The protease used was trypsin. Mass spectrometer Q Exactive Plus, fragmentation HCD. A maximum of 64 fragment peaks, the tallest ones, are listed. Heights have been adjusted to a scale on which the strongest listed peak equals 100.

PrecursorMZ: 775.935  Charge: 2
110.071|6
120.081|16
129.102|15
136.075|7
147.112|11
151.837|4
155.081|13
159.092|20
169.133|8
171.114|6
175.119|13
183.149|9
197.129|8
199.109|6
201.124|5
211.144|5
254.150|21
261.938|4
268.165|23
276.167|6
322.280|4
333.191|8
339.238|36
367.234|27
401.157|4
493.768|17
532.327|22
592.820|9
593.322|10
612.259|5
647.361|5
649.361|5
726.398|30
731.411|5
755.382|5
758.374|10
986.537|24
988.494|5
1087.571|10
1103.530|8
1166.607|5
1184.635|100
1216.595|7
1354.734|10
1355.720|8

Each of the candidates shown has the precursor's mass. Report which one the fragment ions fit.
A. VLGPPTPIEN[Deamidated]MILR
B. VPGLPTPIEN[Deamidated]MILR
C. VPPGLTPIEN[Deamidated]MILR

The peptide is VPGLPTPIEN[Deamidated]MILR (B). For the b and y ions, the match counts are 10 for A, 14 for B and 9 for C.

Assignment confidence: firm
Labelled peaks: PG internal (155.08) | a2 (169.13) | GL internal (171.11) | y1 (175.12) | LP-CO internal (183.15) | b2 (197.13) | PT internal (199.11) | LP internal (211.14) | b3 (254.15) | PGL internal (268.17) | a4 (339.24) | b4 (367.23) | y8++ (493.77) | y4 (532.33) | y10++ (592.82) | y10++ isotope (593.32) | y5 (647.36) | y11++ (649.36) | y13++ (726.40) | y8 (986.54) | y9 (1087.57) | y10 (1184.64) | y12 (1354.73)